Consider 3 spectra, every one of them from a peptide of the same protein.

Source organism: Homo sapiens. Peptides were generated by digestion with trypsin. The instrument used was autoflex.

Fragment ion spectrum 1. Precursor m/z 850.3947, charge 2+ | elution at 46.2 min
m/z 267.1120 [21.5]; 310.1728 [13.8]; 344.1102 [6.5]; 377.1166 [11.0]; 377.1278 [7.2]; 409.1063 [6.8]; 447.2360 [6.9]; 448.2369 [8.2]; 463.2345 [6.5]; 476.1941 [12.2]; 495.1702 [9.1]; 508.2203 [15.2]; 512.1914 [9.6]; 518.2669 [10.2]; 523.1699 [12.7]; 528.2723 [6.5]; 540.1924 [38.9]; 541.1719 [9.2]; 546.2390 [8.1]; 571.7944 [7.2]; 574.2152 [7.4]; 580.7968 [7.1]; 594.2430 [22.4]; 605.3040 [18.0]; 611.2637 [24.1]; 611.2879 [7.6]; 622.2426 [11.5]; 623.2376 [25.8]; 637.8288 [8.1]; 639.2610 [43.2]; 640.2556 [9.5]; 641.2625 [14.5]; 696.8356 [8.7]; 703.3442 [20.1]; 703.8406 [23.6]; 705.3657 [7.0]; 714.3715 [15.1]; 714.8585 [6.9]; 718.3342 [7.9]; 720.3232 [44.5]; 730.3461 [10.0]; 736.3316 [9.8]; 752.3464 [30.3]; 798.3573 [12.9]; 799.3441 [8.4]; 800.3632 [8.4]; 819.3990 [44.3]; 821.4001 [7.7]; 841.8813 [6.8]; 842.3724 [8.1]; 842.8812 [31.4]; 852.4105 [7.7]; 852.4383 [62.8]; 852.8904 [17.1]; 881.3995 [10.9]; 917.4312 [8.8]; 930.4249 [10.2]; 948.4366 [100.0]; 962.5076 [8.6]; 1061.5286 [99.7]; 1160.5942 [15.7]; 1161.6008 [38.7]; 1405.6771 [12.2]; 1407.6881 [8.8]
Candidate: YMMNVIEVDSAHYK
Reliability: 0.99
Other contenders: -
Assignments:
m/z 267.1120 [21.5] <a2>; 310.1728 [13.8] <y2>; 344.1102 [6.5] <none>; 377.1166 [11.0] <none>; 377.1278 [7.2] <int MMN>; 409.1063 [6.8] <none>; 447.2360 [6.9] <y3>; 448.2369 [8.2] <none>; 463.2345 [6.5] <none>; 476.1941 [12.2] <none>; 495.1702 [9.1] <none>; 508.2203 [15.2] <none>; 512.1914 [9.6] <none>; 518.2669 [10.2] <y4>; 523.1699 [12.7] <b4-NH3>; 528.2723 [6.5] <none>; 540.1924 [38.9] <b4>; 541.1719 [9.2] <none>; 546.2390 [8.1] <none>; 571.7944 [7.2] <y10-H2O++>; 574.2152 [7.4] <none>; 580.7968 [7.1] <y10++>; 594.2430 [22.4] <none>; 605.3040 [18.0] <y5>; 611.2637 [24.1] <a5>; 611.2879 [7.6] <none>; 622.2426 [11.5] <b5-NH3>; 623.2376 [25.8] <none>; 637.8288 [8.1] <y11++>; 639.2610 [43.2] <b5>; 640.2556 [9.5] <none>; 641.2625 [14.5] <none>; 696.8356 [8.7] <none>; 703.3442 [20.1] <y12++>; 703.8406 [23.6] <y12++ 13C>; 705.3657 [7.0] <none>; 714.3715 [15.1] <none>; 714.8585 [6.9] <none>; 718.3342 [7.9] <none>; 720.3232 [44.5] <y6>; 730.3461 [10.0] <none>; 736.3316 [9.8] <none>; 752.3464 [30.3] <b6>; 798.3573 [12.9] <none>; 799.3441 [8.4] <none>; 800.3632 [8.4] <none>; 819.3990 [44.3] <y7>; 821.4001 [7.7] <none>; 841.8813 [6.8] <prec-NH3++>; 842.3724 [8.1] <none>; 842.8812 [31.4] <none>; 852.4105 [7.7] <none>; 852.4383 [62.8] <none>; 852.8904 [17.1] <none>; 881.3995 [10.9] <b7>; 917.4312 [8.8] <none>; 930.4249 [10.2] <y8-H2O>; 948.4366 [100.0] <y8>; 962.5076 [8.6] <none>; 1061.5286 [99.7] <y9>; 1160.5942 [15.7] <y10>; 1161.6008 [38.7] <none>; 1405.6771 [12.2] <y12>; 1407.6881 [8.8] <none>

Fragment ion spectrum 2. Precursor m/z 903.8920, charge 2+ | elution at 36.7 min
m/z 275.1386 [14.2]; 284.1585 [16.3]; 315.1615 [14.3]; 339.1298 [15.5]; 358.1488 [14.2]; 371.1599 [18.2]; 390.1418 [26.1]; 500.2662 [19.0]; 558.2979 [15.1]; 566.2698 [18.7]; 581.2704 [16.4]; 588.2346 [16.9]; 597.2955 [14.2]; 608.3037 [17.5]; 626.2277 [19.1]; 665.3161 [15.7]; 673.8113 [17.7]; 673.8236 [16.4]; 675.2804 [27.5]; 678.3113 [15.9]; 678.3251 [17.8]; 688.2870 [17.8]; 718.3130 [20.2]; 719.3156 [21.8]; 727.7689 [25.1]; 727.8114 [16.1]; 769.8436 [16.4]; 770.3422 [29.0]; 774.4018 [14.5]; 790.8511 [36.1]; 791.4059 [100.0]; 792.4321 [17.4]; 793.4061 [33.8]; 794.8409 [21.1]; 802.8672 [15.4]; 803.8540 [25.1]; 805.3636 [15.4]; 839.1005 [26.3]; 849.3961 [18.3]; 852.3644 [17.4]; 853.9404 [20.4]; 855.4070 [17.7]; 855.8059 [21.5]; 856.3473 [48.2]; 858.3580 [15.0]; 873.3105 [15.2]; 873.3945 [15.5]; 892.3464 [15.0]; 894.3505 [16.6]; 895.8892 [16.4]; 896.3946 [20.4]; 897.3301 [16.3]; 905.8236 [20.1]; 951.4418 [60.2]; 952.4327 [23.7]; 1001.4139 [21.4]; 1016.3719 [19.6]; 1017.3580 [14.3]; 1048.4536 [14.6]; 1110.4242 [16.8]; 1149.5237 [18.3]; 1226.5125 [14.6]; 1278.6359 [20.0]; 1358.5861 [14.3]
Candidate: AMSYKPIC[Carbamidomethyl]PTC[Carbamidomethyl]QTSY
Reliability: 0.99
Other contenders: -
Assignments:
m/z 275.1386 [14.2] <none>; 284.1585 [16.3] <none>; 315.1615 [14.3] <none>; 339.1298 [15.5] <none>; 358.1488 [14.2] <none>; 371.1599 [18.2] <none>; 390.1418 [26.1] <int TC[Carbamidomethyl]Q>; 500.2662 [19.0] <none>; 558.2979 [15.1] <none>; 566.2698 [18.7] <b10-H2O++>; 581.2704 [16.4] <b5>; 588.2346 [16.9] <none>; 597.2955 [14.2] <none>; 608.3037 [17.5] <none>; 626.2277 [19.1] <none>; 665.3161 [15.7] <none>; 673.8113 [17.7] <none>; 673.8236 [16.4] <none>; 675.2804 [27.5] <none>; 678.3113 [15.9] <none>; 678.3251 [17.8] <b6>; 688.2870 [17.8] <none>; 718.3130 [20.2] <none>; 719.3156 [21.8] <b12++>; 727.7689 [25.1] <none>; 727.8114 [16.1] <none>; 769.8436 [16.4] <b13++>; 770.3422 [29.0] <b13++ 13C>; 774.4018 [14.5] <none>; 790.8511 [36.1] <none>; 791.4059 [100.0] <b7>; 792.4321 [17.4] <none>; 793.4061 [33.8] <none>; 794.8409 [21.1] <none>; 802.8672 [15.4] <y13++>; 803.8540 [25.1] <none>; 805.3636 [15.4] <none>; 839.1005 [26.3] <none>; 849.3961 [18.3] <none>; 852.3644 [17.4] <none>; 853.9404 [20.4] <none>; 855.4070 [17.7] <none>; 855.8059 [21.5] <none>; 856.3473 [48.2] <y7>; 858.3580 [15.0] <none>; 873.3105 [15.2] <none>; 873.3945 [15.5] <none>; 892.3464 [15.0] <none>; 894.3505 [16.6] <none>; 895.8892 [16.4] <none>; 896.3946 [20.4] <none>; 897.3301 [16.3] <none>; 905.8236 [20.1] <none>; 951.4418 [60.2] <b8>; 952.4327 [23.7] <none>; 1001.4139 [21.4] <none>; 1016.3719 [19.6] <y8>; 1017.3580 [14.3] <none>; 1048.4536 [14.6] <none>; 1110.4242 [16.8] <none>; 1149.5237 [18.3] <b10>; 1226.5125 [14.6] <y10>; 1278.6359 [20.0] <none>; 1358.5861 [14.3] <none>

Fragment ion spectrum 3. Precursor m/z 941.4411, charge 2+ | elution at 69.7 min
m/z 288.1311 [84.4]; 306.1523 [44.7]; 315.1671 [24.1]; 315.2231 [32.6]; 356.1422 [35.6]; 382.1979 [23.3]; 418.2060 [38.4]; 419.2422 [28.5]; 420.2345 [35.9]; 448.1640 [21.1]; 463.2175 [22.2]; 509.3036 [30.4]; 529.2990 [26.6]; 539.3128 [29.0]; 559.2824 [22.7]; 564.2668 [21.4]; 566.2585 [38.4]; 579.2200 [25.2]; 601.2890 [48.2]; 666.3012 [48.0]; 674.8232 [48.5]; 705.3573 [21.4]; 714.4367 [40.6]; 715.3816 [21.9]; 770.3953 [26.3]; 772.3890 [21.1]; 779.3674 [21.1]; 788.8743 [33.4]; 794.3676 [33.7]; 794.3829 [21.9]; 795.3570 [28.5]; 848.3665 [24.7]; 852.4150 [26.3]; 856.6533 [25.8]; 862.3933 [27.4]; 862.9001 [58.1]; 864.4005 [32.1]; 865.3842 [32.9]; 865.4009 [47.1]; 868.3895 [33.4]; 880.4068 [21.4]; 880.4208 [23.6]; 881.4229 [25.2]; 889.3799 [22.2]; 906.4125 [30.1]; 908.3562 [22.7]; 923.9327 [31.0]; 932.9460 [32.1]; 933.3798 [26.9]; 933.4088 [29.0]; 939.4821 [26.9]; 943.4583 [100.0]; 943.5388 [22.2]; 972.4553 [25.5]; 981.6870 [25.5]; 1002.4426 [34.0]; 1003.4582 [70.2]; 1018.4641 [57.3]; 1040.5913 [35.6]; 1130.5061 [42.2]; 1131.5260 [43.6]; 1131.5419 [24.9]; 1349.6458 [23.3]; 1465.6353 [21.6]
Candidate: ASFIDAFQHASC[Carbamidomethyl]QLMR
Reliability: 0.99
Other contenders: -
Assignments:
m/z 288.1311 [84.4] <b3-H2O>; 306.1523 [44.7] <none>; 315.1671 [24.1] <none>; 315.2231 [32.6] <none>; 356.1422 [35.6] <none>; 382.1979 [23.3] <none>; 418.2060 [38.4] <none>; 419.2422 [28.5] <y3>; 420.2345 [35.9] <none>; 448.1640 [21.1] <none>; 463.2175 [22.2] <int SFID>; 509.3036 [30.4] <none>; 529.2990 [26.6] <none>; 539.3128 [29.0] <none>; 559.2824 [22.7] <none>; 564.2668 [21.4] <none>; 566.2585 [38.4] <none>; 579.2200 [25.2] <none>; 601.2890 [48.2] <none>; 666.3012 [48.0] <y11-NH3++>; 674.8232 [48.5] <y11++>; 705.3573 [21.4] <none>; 714.4367 [40.6] <none>; 715.3816 [21.9] <none>; 770.3953 [26.3] <none>; 772.3890 [21.1] <none>; 779.3674 [21.1] <none>; 788.8743 [33.4] <b14++>; 794.3676 [33.7] <y6>; 794.3829 [21.9] <none>; 795.3570 [28.5] <none>; 848.3665 [24.7] <y7-NH3>; 852.4150 [26.3] <none>; 856.6533 [25.8] <none>; 862.3933 [27.4] <y14++>; 862.9001 [58.1] <none>; 864.4005 [32.1] <none>; 865.3842 [32.9] <none>; 865.4009 [47.1] <y7>; 868.3895 [33.4] <none>; 880.4068 [21.4] <none>; 880.4208 [23.6] <b8>; 881.4229 [25.2] <b8 13C>; 889.3799 [22.2] <none>; 906.4125 [30.1] <none>; 908.3562 [22.7] <none>; 923.9327 [31.0] <none>; 932.9460 [32.1] <none>; 933.3798 [26.9] <none>; 933.4088 [29.0] <none>; 939.4821 [26.9] <none>; 943.4583 [100.0] <none>; 943.5388 [22.2] <none>; 972.4553 [25.5] <none>; 981.6870 [25.5] <none>; 1002.4426 [34.0] <y8>; 1003.4582 [70.2] <none>; 1018.4641 [57.3] <none>; 1040.5913 [35.6] <none>; 1130.5061 [42.2] <y9>; 1131.5260 [43.6] <none>; 1131.5419 [24.9] <none>; 1349.6458 [23.3] <none>; 1465.6353 [21.6] <none>

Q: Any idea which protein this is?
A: E3 ubiquitin-protein ligase DTX3L (DTX3L, Q8TDB6).

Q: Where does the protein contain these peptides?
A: YMMNVIEVDSAHYK (373-386), ASFIDAFQHASCQLMR (435-450), AMSYKPICPTCQTSY (589-603).

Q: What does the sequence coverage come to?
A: Together they cover 45 out of 740 residues (6%).